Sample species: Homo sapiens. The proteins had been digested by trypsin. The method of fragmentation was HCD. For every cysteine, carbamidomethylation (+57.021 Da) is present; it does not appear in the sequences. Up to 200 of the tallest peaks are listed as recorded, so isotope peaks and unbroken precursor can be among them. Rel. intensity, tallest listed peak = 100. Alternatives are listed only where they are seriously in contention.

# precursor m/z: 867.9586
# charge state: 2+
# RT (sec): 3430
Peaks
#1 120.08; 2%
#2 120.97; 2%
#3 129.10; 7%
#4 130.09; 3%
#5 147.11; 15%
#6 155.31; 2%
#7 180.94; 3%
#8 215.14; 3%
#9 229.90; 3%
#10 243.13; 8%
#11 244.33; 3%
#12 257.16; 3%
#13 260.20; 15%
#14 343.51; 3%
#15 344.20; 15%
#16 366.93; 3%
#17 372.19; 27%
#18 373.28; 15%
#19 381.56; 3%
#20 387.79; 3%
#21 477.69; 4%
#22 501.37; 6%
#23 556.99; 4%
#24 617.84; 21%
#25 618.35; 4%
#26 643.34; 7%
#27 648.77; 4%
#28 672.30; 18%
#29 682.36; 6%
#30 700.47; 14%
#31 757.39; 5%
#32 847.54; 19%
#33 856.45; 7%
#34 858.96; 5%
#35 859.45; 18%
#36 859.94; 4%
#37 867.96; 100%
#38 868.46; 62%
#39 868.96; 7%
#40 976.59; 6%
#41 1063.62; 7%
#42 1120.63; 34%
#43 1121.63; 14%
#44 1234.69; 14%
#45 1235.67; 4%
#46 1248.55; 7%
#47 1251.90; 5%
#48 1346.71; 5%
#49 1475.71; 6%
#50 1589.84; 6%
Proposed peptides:
1. (pyro)-QFIENGSEFAQKLLK [99%]
Modified residues: cyclisation to pyroglutamate on the N-terminus; Chemical formula: C80H123N19O24; Precursor mass error: +2.2 ppm; Cleavages seen: 11 of 14; Source protein: Extracellular glycoprotein lacritin (LACRT, Q9GZZ8); Protein's organism: Homo sapiens; Residues the ladder does not order: Q1-I3, A10-Q11
What each peak is: 147.11: y1 | 260.20: y2 | 373.28: y3 | 501.37: y4 | 700.47: y6 | 847.54: y7 | 976.59: y8 | 1063.62: y9 | 1120.63: y10 | 1234.69: y11 | 617.84: y11++ | 682.36: y12++ | 372.19: b3 | 672.30: b6 | 1475.71: b13 | 129.10: y1-H2O | 130.09: y1-NH3 | 1346.71: y12-NH3 | 344.20: a3 | 858.96: parent-H2O++ | 859.45: parent-NH3++ | 867.96: parent++ | 243.13: internal IE | 257.16: internal QK | 120.08: imm F | 618.35: y11++ isotope | 859.94: parent-NH3++ isotope | 868.46: parent++ isotope | 868.96: parent++ 2nd isotope | 1121.63: y10 isotope